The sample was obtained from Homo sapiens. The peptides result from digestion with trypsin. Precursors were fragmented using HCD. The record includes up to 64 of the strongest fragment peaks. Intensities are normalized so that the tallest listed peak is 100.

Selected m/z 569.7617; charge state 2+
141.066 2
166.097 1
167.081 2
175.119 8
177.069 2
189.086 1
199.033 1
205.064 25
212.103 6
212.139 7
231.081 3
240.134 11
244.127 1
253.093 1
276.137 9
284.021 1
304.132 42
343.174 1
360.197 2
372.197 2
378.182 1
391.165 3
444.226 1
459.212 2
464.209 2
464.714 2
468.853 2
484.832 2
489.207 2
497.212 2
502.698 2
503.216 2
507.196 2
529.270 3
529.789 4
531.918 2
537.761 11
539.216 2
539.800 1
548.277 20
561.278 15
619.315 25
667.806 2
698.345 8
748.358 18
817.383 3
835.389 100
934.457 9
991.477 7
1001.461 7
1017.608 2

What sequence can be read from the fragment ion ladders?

Precursor m/z 569.7617 at 2+ works out to 1137.509 Da neutral mass.

y series | from C-terminus | start H2O + H+ (19.018):
y1 175.119: +156.101 = R
y3 360.197: +185.078 = a gap (could be A + N, or G + Q, in either order)
y5 548.277: +188.080 = a gap (could be G + M, or S + T, in either order)
y6 619.315: +71.038 = A
y7 748.358: +129.043 = E
y8 835.389: +87.031 = S
y9 934.457: +99.068 = V
y10 991.477: +57.020 = G
MH+ minus the last y ion: 147.04 = M(+15.99)

The b-ion series, read from the N-terminus, with a start of 1.007 (one proton):
b2 205.064: +204.057 = a gap (could be G + M(+15.99), in either order)
b3 304.132: +99.068 = V
b4 391.165: +87.033 = S

Sequence with mass gaps: M(ox)GVSEA[188.080 Da][185.078 Da]R.

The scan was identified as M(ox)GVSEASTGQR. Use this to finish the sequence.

188.080 = ST (calculated 188.080)
185.078 = GQ (calculated 185.080)
Calculated mass 1137.508 Da; observed 1137.509 Da.

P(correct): 0.99
Identified fragments: b2-CH4SO at 141.066 | y1 at 175.119 | a2 at 177.069 | internal ST at 189.086 | b2 at 205.064 | b3-CH4SO at 240.134 | internal GVS at 244.127 | a3 at 276.137 | b3 at 304.132 | y3-NH3 at 343.174 | y3 at 360.197 | b4 at 391.165 | parent-CH4SO²⁺ at 537.761 | y5 at 548.277 | y6 at 619.315 | y7 at 748.358 | y8-H2O at 817.383 | y8 at 835.389 | y9 at 934.457 | y10 at 991.477